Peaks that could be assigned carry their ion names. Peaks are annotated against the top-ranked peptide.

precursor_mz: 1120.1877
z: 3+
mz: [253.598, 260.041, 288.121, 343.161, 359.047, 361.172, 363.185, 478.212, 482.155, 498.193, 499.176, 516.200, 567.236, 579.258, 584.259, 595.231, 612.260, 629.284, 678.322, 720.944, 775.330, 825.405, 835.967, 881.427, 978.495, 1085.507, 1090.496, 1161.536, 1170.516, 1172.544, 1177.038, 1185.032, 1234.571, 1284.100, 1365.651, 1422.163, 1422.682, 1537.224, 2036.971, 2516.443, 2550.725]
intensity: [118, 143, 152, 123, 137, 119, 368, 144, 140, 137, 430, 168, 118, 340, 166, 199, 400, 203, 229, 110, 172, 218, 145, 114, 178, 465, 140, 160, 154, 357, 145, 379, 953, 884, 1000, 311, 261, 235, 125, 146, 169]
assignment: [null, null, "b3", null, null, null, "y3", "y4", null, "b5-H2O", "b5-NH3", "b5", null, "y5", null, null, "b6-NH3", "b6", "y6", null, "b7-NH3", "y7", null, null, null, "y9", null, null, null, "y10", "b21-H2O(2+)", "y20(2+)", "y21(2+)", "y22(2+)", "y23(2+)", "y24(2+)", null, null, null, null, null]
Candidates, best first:
1. SAENNLYVVEGMQFDRGYISPYFVTDSEK, probability 90%
Molecular formula: C150H220N36O50S | Theoretical neutral mass: 3357.5500 Da | Error: -2.6 ppm | Explained intensity: 70% | Bonds covered: 13 of 28 | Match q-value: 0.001 | Measured neutral mass: 3357.541 Da

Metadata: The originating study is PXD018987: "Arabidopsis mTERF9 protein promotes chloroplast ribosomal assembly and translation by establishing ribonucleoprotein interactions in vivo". The sample under study is from Arabidopsis thaliana. The protein sample was treated with trypsin for digestion. Mass spectrometer used: Q Exactive.